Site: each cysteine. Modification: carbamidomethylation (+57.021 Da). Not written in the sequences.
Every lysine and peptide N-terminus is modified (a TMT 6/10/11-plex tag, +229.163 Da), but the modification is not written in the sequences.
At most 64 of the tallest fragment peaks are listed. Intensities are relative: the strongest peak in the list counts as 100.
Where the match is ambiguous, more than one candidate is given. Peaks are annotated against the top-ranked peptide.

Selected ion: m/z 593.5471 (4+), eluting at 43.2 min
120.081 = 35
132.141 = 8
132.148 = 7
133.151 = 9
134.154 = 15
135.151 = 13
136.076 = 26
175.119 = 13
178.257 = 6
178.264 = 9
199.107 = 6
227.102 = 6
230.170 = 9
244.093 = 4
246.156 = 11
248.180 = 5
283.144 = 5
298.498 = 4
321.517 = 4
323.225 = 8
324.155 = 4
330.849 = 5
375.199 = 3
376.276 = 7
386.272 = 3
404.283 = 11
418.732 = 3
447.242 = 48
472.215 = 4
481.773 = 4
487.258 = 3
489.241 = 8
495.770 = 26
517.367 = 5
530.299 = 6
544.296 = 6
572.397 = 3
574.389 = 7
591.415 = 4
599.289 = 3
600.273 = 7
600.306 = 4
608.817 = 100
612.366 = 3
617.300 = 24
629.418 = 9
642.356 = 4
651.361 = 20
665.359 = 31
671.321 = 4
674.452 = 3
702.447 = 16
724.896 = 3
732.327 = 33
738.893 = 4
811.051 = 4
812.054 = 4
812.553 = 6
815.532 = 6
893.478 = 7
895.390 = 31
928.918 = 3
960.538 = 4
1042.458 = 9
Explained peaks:
175.119  y1
246.156  y2
375.199  y3
489.241  y4
617.300  y5
732.327  y6
895.390  y7
1042.458  y8
386.272  b1
612.366  b3
418.732  b5^2
893.478  b6
447.242  b6^2
298.498  b6^3
495.770  b7^2
330.849  b7^3
544.296  b8^2
608.817  b9^2
665.359  b10^2
738.893  b11^2
472.215  y4-NH3
599.289  y5-H2O
600.273  y5-NH3
487.258  b7-NH3^2
600.306  b9-NH3^2
199.107  internal PE-CO
227.102  internal PE
244.093  internal DQ
324.155  internal PPE
120.081  imm(F)
136.076  imm(Y)
230.170  intact tag
Call: RPEHSGPPELFYDQNEAR (secure)
Precursor mass error: +1.6 ppm
Matched intensity: 68%
Backbone bonds with an ion: 15 of 17
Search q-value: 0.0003
Order taken from the database: P2-E3, H4-S5

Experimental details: Species sampled: Cricetulus griseus. Recorded for this sample: tmt channels: CHO-K1-IgG cells, CHL-YN-IgG cells, lung tissue (triplicates); fraction: 23. Enzyme used for proteolysis: trypsin. Data were collected with HCD fragmentation on Orbitrap Fusion Lumos.